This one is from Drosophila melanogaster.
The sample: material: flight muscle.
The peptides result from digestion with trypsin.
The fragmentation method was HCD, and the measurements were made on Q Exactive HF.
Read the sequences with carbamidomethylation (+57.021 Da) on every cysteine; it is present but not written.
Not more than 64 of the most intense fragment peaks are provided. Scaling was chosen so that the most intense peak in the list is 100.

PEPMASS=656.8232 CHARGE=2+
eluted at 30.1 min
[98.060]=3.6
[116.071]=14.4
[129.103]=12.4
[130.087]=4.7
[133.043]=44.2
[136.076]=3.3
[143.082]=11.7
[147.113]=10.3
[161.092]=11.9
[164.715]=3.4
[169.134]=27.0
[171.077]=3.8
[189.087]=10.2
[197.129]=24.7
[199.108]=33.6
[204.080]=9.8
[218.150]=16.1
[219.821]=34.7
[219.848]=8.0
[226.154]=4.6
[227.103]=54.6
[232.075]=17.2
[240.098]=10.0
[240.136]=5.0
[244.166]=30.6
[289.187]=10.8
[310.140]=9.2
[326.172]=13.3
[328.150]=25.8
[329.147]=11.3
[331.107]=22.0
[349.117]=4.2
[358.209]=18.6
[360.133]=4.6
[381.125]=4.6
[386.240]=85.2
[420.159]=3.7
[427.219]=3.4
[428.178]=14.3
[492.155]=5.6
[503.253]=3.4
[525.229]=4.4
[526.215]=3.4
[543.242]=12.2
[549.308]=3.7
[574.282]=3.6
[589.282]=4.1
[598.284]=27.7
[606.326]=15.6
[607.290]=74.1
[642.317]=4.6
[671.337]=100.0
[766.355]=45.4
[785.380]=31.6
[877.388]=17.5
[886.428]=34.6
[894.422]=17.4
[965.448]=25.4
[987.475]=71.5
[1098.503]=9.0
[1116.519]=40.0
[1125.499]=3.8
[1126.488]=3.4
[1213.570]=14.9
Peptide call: VPETTNPSENPK (almost certain, 99%)
Modifications: none
Chemical formula: C55H89N15O22
Precursor error: +0.9 ppm
Cleavages seen: 10 of 11
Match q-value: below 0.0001
From protein: Transcription factor BTF3 (uncNacbeta, Q9VPR2)
Protein's organism: Drosophila melanogaster
Residues whose order the peaks leave open: S8-E9
Peak annotations:
mz,ion
129.103,y1-H2O+
130.087,y1-NH3+
147.113,y1+
169.134,a2+
197.129,b2+
199.108,int. PE-CO
226.154,y2-H2O+
227.103,int. PE
244.166,y2+
310.140,int. PET-H2O
326.172,b3+
328.150,int. PET
358.209,y3+
427.219,b4+
428.178,int. NPSE
525.229,int. PSENP
543.242,int. PETTN
574.282,y5+
598.284,y11-H2O++
607.290,y11++
642.317,b6+
671.337,y6+
785.380,y7+
886.428,y8+
987.475,y9+
1098.503,y10-H2O+
1116.519,y10+
1213.570,y11+
Likely co-fragmented peptide: STCAQCGYPAAK (2+, m/z 657.29): b2+ 189.087, y2+ 218.150, y3+ 289.187, b3+ 349.117, y4+ 386.240, y5+ 549.308, y6+ 606.326, y7+ 766.355, y9+ 965.448